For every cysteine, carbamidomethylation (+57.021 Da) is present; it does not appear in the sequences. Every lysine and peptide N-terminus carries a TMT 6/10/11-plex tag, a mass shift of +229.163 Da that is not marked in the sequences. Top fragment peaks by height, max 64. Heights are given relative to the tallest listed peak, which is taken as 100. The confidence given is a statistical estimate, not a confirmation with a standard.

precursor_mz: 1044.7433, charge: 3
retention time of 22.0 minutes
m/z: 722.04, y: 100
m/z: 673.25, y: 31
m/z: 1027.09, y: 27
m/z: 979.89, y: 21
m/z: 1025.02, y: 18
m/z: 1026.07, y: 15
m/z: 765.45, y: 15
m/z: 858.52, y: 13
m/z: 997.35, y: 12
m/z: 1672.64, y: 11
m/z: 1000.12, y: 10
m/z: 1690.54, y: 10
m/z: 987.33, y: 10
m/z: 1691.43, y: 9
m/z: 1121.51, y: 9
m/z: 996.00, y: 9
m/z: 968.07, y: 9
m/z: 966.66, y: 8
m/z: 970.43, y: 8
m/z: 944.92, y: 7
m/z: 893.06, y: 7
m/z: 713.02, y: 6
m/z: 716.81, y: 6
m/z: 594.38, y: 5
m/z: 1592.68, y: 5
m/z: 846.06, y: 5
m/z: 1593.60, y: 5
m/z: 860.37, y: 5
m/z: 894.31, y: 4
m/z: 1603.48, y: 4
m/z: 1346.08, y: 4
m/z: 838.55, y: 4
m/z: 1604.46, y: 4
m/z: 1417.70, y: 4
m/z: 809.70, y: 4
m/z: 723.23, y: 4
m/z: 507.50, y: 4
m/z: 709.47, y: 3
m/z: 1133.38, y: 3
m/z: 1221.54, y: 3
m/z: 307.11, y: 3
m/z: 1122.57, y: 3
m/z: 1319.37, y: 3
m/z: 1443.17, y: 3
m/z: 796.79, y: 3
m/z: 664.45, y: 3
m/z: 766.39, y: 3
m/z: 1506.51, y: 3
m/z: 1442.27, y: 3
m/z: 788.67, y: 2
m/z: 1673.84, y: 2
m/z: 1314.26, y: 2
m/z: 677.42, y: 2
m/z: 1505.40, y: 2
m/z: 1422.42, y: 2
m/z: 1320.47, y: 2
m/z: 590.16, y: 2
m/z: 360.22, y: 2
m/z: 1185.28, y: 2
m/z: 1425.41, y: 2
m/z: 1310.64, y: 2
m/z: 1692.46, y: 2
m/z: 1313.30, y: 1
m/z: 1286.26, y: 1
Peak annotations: 594.38 y5+, 673.25 y11++ or y12-H3PO4++, 677.42 b5+, 709.47 y6+, 722.04 y12++, 765.45 y13++, 796.79 b15-H3PO4++, 809.70 y15-H3PO4++, 838.55 y7+, 858.52 y15++, 966.66 y8+, 997.35 y17-H2O++, 1121.51 b10+, 1122.57 b10+ M+1, 1133.38 y9+, 1417.70 b12+, 1592.68 b15-H3PO4+, 1593.60 b15-H3PO4+ M+1, 1603.48 b14+, 1604.46 b14+ M+1, 1672.64 b15-H2O+, 1673.84 b15-H2O+ M+1, 1690.54 b15+, 1691.43 b15+ M+1
Likeliest peptide: GTSDSSSGNVS(ph)EGESPPDS(ph)QEDSFQGR
Confidence: uncertain
Not ruled out: GTSDSS(ph)SGNVSEGESPPDS(ph)QEDSFQGR (outside chance); GTSDSSS(ph)GNVSEGESPPDS(ph)QEDSFQGR (outside chance); GTSDS(ph)SSGNVSEGESPPDS(ph)QEDSFQGR (outside chance)
Protein: PHD finger protein 10 (PHF10, Q8WUB8); Protein positions: 317-343; Organism: Homo sapiens; Neutral mass: 3131.208 Da

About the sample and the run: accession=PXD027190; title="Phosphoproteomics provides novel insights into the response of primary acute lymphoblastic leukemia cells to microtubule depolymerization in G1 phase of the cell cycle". This sample is of Homo sapiens origin. The peptides result from digestion with trypsin. The instrument was Orbitrap Fusion Lumos. Fragment m/z values are accurate only to about 0.5.